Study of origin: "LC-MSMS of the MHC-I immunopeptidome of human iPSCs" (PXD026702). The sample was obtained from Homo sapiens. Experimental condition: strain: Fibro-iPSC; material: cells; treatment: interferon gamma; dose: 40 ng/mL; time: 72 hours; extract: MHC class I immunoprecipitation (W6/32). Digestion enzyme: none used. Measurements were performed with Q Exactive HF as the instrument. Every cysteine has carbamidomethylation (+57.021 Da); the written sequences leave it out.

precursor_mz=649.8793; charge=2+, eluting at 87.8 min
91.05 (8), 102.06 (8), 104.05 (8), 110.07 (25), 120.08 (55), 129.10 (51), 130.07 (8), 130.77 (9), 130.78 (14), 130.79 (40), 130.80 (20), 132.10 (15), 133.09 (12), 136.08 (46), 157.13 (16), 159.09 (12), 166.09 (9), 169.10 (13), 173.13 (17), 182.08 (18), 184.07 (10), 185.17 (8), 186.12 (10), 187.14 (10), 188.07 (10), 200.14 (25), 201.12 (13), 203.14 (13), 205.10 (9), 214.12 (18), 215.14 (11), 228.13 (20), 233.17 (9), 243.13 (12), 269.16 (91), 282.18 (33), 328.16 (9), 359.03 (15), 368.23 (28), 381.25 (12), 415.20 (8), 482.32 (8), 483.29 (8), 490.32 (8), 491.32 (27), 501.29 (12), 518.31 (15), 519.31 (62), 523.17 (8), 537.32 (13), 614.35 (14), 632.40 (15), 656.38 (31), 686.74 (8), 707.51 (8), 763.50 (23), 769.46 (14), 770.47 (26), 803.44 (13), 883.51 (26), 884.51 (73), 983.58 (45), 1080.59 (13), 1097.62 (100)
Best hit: KLWDIINVNIA
Conf.: high
Other candidates: nothing close
PTMs: none; Precursor mass error: +3.6 ppm; Intensity explained: 7%; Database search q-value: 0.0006; Protein match: Inactive hydroxysteroid dehydrogenase-like protein 1 (HSDL1, Q3SXM5); Species: Homo sapiens; Order not shown by the fragments: K1-I5, V8-N9, I10-A11
Peaks accounted for: 159.09: immonium W, 203.14: y(2), 656.38: b(5), 769.46: b(6), 883.51: b(7)